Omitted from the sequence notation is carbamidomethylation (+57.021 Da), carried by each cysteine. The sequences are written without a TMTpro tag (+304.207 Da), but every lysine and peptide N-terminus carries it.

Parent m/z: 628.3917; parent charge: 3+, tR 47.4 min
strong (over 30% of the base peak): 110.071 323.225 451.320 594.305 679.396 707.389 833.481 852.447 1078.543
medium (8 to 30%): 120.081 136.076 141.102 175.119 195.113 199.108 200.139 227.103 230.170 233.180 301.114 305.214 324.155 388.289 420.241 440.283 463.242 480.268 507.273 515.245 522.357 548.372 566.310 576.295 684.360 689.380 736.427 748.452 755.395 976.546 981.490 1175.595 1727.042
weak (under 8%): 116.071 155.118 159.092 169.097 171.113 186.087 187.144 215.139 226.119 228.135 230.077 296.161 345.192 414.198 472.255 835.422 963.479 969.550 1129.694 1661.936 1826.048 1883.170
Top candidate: GLKPMPEAK - probable
Monoisotopic mass: 1882.1532 Da | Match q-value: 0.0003 | From protein: Paternally-expressed gene 3 protein (Peg3, A0A8I5Y6D0) | Species: Rattus norvegicus
Marked peaks: 305.214 (intact tag); 451.320 (y1); 480.268 (y6-NH3(2+)); 522.357 (y2); 748.452 (y4); 976.546 (y6); 1883.170 (precursor)

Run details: Organism(s): Rattus norvegicus. Sample conditions: material: hippocampus; time: young adult (8 weeks old at start); tmt mix: ethanol gavage and water gavage rats; fraction: 16. The sample was digested using trypsin. MS instrument: Q Exactive HF.